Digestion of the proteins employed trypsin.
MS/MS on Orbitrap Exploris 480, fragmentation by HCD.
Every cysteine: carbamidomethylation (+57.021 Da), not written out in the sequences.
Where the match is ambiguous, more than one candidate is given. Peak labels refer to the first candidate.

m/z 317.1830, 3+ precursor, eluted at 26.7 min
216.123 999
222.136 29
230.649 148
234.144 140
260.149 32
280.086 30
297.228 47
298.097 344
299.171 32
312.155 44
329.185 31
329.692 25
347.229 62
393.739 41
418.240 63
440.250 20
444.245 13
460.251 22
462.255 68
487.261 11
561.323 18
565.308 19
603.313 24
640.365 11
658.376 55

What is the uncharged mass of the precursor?
Multiplying (m/z − 1.00728) by 3 gives a neutral mass of 948.527 Da.

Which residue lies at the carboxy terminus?
Lysine, symbol K.

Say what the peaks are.
- y2 +SK, 234.144
- y3 +L, 347.229
- y4 +D, 462.255
- y5 +V, 561.323
- y6 +P, 658.376
- y6²⁺, 329.692
- y7²⁺ +K, 393.739
- b5, 603.313
- y4-H2O, 444.245
- y6-H2O, 640.365

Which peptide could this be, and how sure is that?
#1 YKPVDLSK, confident

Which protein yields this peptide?
Microtubule-associated protein tau (MAPT, P10636), residues 627 to 634.

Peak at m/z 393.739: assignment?
m/z: 393.739 | Ion: y7²⁺ | Description: the last 7 residues (KPVDLSK), charge 2+

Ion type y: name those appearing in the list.
y2, y3, y4, y5, y6 and y7.